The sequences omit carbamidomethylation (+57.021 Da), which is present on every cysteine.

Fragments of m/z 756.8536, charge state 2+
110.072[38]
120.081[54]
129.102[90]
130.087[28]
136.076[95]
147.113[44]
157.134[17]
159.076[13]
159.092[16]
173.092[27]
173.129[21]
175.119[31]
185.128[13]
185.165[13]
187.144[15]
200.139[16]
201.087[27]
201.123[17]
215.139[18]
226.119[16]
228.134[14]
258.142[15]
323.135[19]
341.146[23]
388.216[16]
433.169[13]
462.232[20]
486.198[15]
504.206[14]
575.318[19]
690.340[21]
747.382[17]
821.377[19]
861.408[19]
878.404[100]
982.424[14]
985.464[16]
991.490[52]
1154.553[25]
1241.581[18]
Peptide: EAASYLGMDLNNSK
Confidence: confident, 99%
Molecular formula: C63H101N17O24S
Precursor mass error: +0.0 ppm
Matched intensity: 62%
Backbone bonds with an ion: 10 of 13
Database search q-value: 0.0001
Precursor neutral mass: 1511.693 Da
Residues whose order the peaks leave open: E1-A2, N11-S13
Interpreted peaks:
* 129.102 = y1-H2O
* 130.087 = y1-NH3
* 136.076 = imm. Y
* 147.113 = y1
* 159.076 = internal AS
* 173.092 = a2
* 200.139 = internal LN-CO
* 201.087 = b2
* 228.134 = internal LN
* 341.146 = b4-H2O
* 462.232 = y4
* 504.206 = b5-H2O
* 575.318 = y5
* 690.340 = y6
* 821.377 = y7
* 878.404 = y8
* 991.490 = y9
* 1154.553 = y10
* 1241.581 = y11

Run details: Digestion protease: trypsin.